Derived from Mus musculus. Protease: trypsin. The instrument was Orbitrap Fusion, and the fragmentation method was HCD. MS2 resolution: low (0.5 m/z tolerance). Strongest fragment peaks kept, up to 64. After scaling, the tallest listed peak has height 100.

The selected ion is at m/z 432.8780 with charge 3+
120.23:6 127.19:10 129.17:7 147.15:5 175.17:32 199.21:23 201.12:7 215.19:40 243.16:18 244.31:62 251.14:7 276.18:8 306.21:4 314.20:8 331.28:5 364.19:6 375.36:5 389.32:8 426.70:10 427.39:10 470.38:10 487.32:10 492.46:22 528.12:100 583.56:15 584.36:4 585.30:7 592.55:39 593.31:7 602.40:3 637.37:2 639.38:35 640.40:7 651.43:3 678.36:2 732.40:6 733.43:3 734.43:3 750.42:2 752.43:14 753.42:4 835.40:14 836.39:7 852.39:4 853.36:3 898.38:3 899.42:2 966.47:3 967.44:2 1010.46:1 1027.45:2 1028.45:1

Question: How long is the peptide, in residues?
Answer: The peptide has 11 residues.

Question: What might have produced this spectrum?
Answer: LEAMCFDGVRR
Conf.: 0.99
Could also be: none found

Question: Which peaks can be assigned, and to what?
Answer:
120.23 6 Imm-F
127.19 10 none
129.17 7 none
147.15 5 none
175.17 32 y1
199.21 23 none
201.12 7 none
215.19 40 a2
243.16 18 b2
244.31 62 y4++
251.14 7 none
276.18 8 none
306.21 4 none
314.20 8 none
331.28 5 y2
364.19 6 none
375.36 5 y6++
389.32 8 none
426.70 10 y7++
427.39 10 none
470.38 10 y4-NH3
487.32 10 y4
492.46 22 y8++
528.12 100 y9++
583.56 15 y10-H2O++
584.36 4 none
585.30 7 none
592.55 39 y10++
593.31 7 none
602.40 3 y5
637.37 2 none
639.38 35 none
640.40 7 none
651.43 3 none
678.36 2 none
732.40 6 y6-NH3
733.43 3 y6-NH3 isotope
734.43 3 none
750.42 2 none
752.43 14 none
753.42 4 none
835.40 14 y7-NH3
836.39 7 y7-NH3 isotope
852.39 4 y7
853.36 3 none
898.38 3 none
899.42 2 none
966.47 3 b9
967.44 2 b9 isotope
1010.46 1 none
1027.45 2 none
1028.45 1 none